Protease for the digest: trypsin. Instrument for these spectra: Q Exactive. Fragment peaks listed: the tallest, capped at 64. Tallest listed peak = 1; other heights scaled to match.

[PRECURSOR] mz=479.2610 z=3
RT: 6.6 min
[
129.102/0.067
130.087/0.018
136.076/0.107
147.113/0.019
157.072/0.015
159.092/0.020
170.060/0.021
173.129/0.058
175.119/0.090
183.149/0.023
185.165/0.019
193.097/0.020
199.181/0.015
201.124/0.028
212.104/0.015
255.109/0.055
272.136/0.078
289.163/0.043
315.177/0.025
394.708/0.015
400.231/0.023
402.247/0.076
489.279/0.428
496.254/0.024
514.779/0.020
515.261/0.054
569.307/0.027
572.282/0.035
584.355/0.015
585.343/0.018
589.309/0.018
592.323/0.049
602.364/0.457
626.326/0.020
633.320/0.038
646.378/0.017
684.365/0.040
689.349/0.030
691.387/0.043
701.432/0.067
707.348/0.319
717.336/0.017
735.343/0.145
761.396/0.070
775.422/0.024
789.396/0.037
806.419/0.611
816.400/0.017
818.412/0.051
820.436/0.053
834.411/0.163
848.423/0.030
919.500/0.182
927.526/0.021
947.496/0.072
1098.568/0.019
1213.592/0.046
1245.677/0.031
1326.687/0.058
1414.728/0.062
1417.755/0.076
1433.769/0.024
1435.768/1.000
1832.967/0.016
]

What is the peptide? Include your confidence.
{"DRKDGYVLSLNR": "very strong, 99%"}

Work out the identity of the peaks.
1435.768 is precursor | 806.419 is a7 | 602.364 is y5 | 489.279 is y4 | 707.348 is a6 | 919.500 is a8 | 834.411 is b7 | 735.343 is b6 | 136.076 is immonium Y | 175.119 is y1 | 272.136 is b2 | 402.247 is y3 | 947.496 is b8 | 701.432 is y6 | 255.109 is b2-NH3 | 515.261 is b4 | 289.163 is y2 | 572.282 is b5 | 400.231 is b3 | 585.343 is y5-NH3 | 717.336 is b6-H2O | 816.400 is b7-H2O | 584.355 is y5-H2O

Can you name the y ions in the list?
y1, y2, y3, y4, y5 and y6.

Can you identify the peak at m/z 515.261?
The identity of the m/z 515.261 peak is b4: the first 4 residues (DRKD), charge 1+.

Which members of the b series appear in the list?
b2, b3, b4, b5, b6, b7 and b8.